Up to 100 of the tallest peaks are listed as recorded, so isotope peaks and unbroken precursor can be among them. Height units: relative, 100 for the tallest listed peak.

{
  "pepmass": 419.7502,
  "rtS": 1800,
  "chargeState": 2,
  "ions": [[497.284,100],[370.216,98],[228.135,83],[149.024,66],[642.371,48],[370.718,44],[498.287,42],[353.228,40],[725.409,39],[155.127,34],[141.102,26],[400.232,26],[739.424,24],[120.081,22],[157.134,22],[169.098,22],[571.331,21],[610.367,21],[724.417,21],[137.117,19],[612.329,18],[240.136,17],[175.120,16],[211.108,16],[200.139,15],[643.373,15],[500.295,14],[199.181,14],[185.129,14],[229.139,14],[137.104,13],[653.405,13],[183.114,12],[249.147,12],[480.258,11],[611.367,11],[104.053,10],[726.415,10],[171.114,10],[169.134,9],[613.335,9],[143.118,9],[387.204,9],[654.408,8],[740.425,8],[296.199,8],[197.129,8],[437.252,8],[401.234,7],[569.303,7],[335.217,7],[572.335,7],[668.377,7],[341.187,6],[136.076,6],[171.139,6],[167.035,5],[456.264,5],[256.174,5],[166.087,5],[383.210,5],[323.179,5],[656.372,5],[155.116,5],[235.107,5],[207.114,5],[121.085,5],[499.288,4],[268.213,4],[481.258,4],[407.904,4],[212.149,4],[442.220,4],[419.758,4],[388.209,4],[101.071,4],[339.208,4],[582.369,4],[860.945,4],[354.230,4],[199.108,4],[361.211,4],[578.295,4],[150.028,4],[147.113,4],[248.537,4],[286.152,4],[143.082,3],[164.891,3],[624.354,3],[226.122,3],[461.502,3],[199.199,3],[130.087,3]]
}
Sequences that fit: {"VPAAFPTK(+8)": 0.99}
Elemental formula: C34[13C]6H63N7[15N]2O10
Monoisotopic mass: 837.4840 Da
Mass error: +2.2 ppm
Bonds covered: 7 of 7
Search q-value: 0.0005
Protein match: Protein FAM83H (FAM83H, Q6ZRV2)
Position in protein: 632-639
Observed mass: 837.486 Da
Order taken from the database: none
Annotated peaks: 155.127 y1 | 256.174 y2 | 353.228 y3 | 500.295 y4 | 571.331 y5 | 642.371 y6 | 739.424 y7 | 370.216 y7^2 | 197.129 b2 | 137.117 y1-H2O | 335.217 y3-H2O | 361.211 y7-H2O^2 | 169.134 a2 | 240.136 int. PAA | 387.204 int. PAAF | 120.081 imm F | 121.085 imm F iso1 | 354.230 y3 iso1 | 370.718 y7^2 iso1 | 388.209 int. PAAF iso1 | 572.335 y5 iso1 | 643.373 y6 iso1 | 740.425 y7 iso1

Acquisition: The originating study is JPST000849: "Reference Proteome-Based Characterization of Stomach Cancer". Taxonomy: Homo sapiens. The sample: strain: MKN-74; material: cells; health: stomach cancer; fraction: fraction 7. Digestion protease: trypsin. Fragmentation: HCD; instrument: Q Exactive.